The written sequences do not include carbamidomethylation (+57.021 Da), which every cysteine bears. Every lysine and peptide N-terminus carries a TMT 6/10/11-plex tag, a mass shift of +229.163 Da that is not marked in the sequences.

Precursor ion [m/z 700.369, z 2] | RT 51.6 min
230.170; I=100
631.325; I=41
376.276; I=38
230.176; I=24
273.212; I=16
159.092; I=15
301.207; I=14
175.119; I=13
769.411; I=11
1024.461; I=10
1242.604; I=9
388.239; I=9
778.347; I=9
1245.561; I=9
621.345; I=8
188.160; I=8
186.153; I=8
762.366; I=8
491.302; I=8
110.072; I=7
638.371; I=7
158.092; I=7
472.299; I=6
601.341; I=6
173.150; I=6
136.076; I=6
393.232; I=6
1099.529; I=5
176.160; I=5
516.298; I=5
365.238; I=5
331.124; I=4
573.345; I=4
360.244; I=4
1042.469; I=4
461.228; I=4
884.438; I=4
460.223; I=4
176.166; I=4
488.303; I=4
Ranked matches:
1. ASQDMFDK - 99%
Mods: only the fixed ones; Chemical formula: C55[13C]8H100N12[15N]2O19S; Share of listed intensity explained: 64%; Backbone bonds with an ion: 7 of 7; Species: Homo sapiens
Fragment assignments:
230.170; I=100 intact tag
631.325; I=41 b4
376.276; I=38 y1
230.176; I=24 ?
273.212; I=16 a1
159.092; I=15 ?
301.207; I=14 b1
175.119; I=13 ?
769.411; I=11 y4
1024.461; I=10 b7
1242.604; I=9 ?
388.239; I=9 b2
778.347; I=9 ?
1245.561; I=9 ?
621.345; I=8 y3-17
188.160; I=8 ?
186.153; I=8 ?
762.366; I=8 b5
491.302; I=8 y2
110.072; I=7 ?
638.371; I=7 y3
158.092; I=7 ?
472.299; I=6 ?
601.341; I=6 ?
173.150; I=6 ?
136.076; I=6 ?
393.232; I=6 ?
1099.529; I=5 y7
176.160; I=5 ?
516.298; I=5 b3
365.238; I=5 ?
331.124; I=4 int SQD
573.345; I=4 ?
360.244; I=4 a2
1042.469; I=4 ?
461.228; I=4 ?
884.438; I=4 y5
460.223; I=4 ?
176.166; I=4 ?
488.303; I=4 a3

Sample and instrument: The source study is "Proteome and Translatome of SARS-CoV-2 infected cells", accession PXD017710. The sample under study is from Homo sapiens. Sample conditions: run type: fraction series; material: cells; fraction: 3. Protease for the digest: trypsin. How were the spectra acquired? On Q Exactive HF, using HCD.